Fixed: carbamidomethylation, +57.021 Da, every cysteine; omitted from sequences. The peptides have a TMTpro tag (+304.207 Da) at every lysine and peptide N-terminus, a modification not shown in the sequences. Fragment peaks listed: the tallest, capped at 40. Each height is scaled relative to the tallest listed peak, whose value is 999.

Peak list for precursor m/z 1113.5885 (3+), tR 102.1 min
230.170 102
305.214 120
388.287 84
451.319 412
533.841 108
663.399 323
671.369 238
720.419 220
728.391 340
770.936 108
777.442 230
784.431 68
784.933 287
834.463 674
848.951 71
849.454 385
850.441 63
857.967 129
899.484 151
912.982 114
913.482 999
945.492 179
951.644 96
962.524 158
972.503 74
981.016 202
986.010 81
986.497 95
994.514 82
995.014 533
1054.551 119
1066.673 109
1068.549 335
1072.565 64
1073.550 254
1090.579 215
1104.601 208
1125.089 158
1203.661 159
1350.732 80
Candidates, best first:
#1 TKIDCDNLEQYFIQQGGGPDK (0.99)
Mods: only the fixed ones
Calculated monoisotopic mass: 3337.7434 Da
Matched intensity: 81%
Bonds covered: 16 of 20
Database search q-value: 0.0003
From protein: ATP-dependent RNA helicase DDX1 (DDX1, Q92499)
Organism: Homo sapiens
Neutral mass: 3337.744 Da
Stretches of unproven order: T1-I3, C5-D6, P19-D20
Explained peaks:
230.170 102 ?
305.214 120 tag ion
388.287 84 ?
451.319 412 y1
533.841 108 b4²⁺
663.399 323 y3
671.369 238 b6²⁺
720.419 220 y4
728.391 340 b7²⁺
770.936 108 ?
777.442 230 y5
784.431 68 ?
784.933 287 b8²⁺
834.463 674 y6
848.951 71 ?
849.454 385 b9²⁺
850.441 63 ?
857.967 129 ?
899.484 151 ?
912.982 114 ?
913.482 999 b10²⁺
945.492 179 y7-NH3
951.644 96 b3
962.524 158 y7
972.503 74 ?
981.016 202 ?
986.010 81 b11-H2O²⁺
986.497 95 b11-NH3²⁺
994.514 82 ?
995.014 533 b11²⁺
1054.551 119 ?
1066.673 109 b4
1068.549 335 b12²⁺
1072.565 64 y8-H2O
1073.550 254 y8-NH3
1090.579 215 y8
1104.601 208 ?
1125.089 158 b13²⁺
1203.661 159 y9
1350.732 80 y10

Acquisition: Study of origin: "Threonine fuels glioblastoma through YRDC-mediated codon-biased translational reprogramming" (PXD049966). The sample analysed here came from Homo sapiens. The peptides result from digestion with trypsin. Acquisition: HCD on Orbitrap Fusion Lumos.